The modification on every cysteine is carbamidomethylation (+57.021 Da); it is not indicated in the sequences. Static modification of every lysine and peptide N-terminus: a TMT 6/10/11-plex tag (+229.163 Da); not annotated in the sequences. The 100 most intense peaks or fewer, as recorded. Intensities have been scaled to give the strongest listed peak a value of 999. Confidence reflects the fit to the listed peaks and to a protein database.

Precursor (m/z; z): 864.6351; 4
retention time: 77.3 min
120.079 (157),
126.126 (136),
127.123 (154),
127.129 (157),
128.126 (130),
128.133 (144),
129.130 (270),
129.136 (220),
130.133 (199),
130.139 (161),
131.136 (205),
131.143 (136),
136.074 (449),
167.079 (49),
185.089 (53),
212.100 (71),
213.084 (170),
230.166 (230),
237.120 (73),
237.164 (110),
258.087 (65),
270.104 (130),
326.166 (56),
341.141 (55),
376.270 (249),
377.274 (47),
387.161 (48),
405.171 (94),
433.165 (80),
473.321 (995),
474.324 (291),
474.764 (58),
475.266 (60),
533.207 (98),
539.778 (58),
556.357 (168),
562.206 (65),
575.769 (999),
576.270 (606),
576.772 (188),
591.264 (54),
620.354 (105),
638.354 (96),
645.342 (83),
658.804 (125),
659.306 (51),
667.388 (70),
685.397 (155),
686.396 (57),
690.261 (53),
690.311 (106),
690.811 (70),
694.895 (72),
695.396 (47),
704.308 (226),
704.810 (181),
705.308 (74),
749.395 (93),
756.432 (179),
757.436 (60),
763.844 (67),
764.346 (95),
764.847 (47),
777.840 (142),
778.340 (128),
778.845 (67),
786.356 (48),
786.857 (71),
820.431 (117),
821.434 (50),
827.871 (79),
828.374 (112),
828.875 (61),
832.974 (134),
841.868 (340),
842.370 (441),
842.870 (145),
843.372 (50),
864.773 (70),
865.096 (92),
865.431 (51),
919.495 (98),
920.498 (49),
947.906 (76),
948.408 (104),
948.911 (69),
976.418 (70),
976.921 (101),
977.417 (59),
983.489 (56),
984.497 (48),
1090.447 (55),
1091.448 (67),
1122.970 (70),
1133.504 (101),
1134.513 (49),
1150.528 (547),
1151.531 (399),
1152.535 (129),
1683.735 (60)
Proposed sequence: GSRDFGWDPCFQPDGYEQTYAEM(ox)PK, probability 0.99
Chemical formula: C148[13C]8H221N35[15N]2O48S2
Theoretical neutral mass: 3454.5640 Da
Mass error: -15.2 ppm
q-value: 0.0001
Source protein: Inosine triphosphate pyrophosphatase (Itpa, Q9D892)
Location: 145-169
Taxon: Mus musculus
Precursor neutral mass: 3454.511 Da
Residues the ladder does not order: G1-D4, F5-D8, P9-C10, P13-D14, Y16-T19
Peak labels:
imm F 120.079
tag reporter 126.126
tag reporter 127.123
tag reporter 127.129
tag reporter 128.126
tag reporter 128.133
tag reporter 129.130
tag reporter 129.136
tag reporter 130.133
tag reporter 130.139
tag reporter 131.136
tag reporter 131.143
imm Y 136.074
internal DP-CO 185.089
internal DP 213.084
cleaved tag 230.166
y2^2 237.164
internal PC 258.087
internal PDG 270.104
internal QPD 341.141
y1 376.270
y1 isotope 377.274
internal PDGY 433.165
y2 473.321
y2 isotope 474.324
internal PCFQ 533.207
y3-CH4SO 556.357
internal PDGYE 562.206
b8^2 575.769
b8^2 isotope 576.270
b8^2 2nd isotope 576.772
y3 620.354
b4 645.342
y4-CH4SO 685.397
y4-CH4SO isotope 686.396
internal PDGYEQ 690.261
b10^2 704.308
b10^2 isotope 704.810
b10^2 2nd isotope 705.308
y4 749.395
y5-CH4SO 756.432
y5-CH4SO isotope 757.436
b11^2 777.840
b11^2 isotope 778.340
b11^2 2nd isotope 778.845
y5 820.431
y5 isotope 821.434
b12^2 841.868
b12^2 isotope 842.370
b12^2 2nd isotope 842.870
b12^2 3rd isotope 843.372
y6-CH4SO 919.495
y6-CH4SO isotope 920.498
b14^2 947.906
b14^2 isotope 948.408
b14^2 2nd isotope 948.911
b15^2 976.418
b15^2 isotope 976.921
b15^2 2nd isotope 977.417
y6 983.489
y6 isotope 984.497
b8-NH3 1133.504
b8-NH3 isotope 1134.513
b8 1150.528
b8 isotope 1151.531
b8 2nd isotope 1152.535

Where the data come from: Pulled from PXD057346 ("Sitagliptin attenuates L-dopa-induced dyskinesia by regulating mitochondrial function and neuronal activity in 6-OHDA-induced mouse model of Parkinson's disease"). Sample source (organism): Mus musculus. Sample conditions: run type: fraction series; material: striatum; mixed conditions: vehicle + L-dopa and sitagliptin + L-dopa; fraction: fraction 01. The enzyme used for digestion was trypsin. Run on Orbitrap Exploris 240, fragmented with HCD.